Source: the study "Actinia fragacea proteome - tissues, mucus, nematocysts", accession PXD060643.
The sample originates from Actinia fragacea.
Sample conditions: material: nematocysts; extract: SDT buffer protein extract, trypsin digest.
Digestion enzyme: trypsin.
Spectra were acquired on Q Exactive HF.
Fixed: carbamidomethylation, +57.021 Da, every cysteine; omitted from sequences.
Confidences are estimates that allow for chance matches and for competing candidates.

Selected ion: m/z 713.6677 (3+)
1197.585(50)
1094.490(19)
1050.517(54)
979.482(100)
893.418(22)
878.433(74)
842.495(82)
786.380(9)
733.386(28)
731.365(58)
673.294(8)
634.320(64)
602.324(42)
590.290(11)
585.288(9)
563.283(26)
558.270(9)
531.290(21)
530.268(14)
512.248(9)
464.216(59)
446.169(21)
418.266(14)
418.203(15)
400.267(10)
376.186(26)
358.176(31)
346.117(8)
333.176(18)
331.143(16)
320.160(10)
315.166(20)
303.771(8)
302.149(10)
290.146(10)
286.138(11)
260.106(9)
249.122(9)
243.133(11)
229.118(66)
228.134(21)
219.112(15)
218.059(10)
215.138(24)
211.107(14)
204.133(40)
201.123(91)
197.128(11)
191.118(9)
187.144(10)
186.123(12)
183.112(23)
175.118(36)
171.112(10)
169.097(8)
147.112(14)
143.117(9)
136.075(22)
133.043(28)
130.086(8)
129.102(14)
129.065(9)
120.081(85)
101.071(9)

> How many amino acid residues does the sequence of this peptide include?
Residue count: 21.

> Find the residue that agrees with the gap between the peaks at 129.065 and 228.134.
The gap comes to 99.069. The residue that fits is valine (V), residue mass 99.068.

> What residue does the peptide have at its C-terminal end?
K (lysine).

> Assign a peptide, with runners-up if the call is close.
GAVCGIDLGTTNSCVAVMEGK
Conf.: confident

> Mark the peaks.
y_1 (147.11); y_2 (204.13); y_3 (333.18); y_4 (464.22); y_5 (563.28); y_6 (634.32); y_7 (733.39); y_8 (893.42); y_10 (1094.49); b_2 (129.07); b_3 (228.13); b_6 (558.27); b_7 (673.29); b_8 (786.38); y_1-H2O (129.10); y_1-NH3 (130.09); y_2-H2O (186.12); y_3-H2O (315.17); a_2 (101.07); int GID (286.14); int AVC (331.14); int CGID (446.17); imm(C(cam)) (133.04)

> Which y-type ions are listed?
y1, y2, y3, y4, y5, y6, y7, y8 and y10.

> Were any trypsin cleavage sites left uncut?
Zero.